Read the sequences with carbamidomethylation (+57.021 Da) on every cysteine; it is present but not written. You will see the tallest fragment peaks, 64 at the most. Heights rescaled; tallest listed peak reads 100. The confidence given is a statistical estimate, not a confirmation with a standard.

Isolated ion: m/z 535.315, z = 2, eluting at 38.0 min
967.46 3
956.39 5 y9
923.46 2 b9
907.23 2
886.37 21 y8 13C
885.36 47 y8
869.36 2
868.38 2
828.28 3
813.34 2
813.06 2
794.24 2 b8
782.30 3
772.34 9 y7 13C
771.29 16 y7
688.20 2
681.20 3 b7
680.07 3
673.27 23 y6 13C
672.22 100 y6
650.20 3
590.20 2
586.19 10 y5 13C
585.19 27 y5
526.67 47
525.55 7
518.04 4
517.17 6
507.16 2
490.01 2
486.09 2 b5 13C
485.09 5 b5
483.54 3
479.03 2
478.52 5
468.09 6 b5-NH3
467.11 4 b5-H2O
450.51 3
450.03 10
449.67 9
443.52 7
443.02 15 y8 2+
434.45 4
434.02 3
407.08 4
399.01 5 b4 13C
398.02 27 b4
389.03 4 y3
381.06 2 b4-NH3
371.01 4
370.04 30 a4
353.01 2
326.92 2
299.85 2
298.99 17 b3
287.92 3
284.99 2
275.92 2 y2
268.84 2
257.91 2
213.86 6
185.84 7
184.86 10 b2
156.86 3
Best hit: LANVSPVLEK [99%]
Modifications: none; Backbone bonds with an ion: 8 of 9; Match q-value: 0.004; Observed mass: 1068.615 Da; Termini: one end was not made by the enzyme; Residues the ladder does not order: P6-V7

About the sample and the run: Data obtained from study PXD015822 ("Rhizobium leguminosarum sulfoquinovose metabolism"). The sample is from Rhizobium cf. leguminosarum. Sample conditions: material: whole cell lysate; treatment: sulfoquinovose. Proteins were digested with trypsin. The peptide ions were fragmented by CID; the mass spectrometer was LTQ Orbitrap Elite. Fragment tolerance: 0.5 m/z.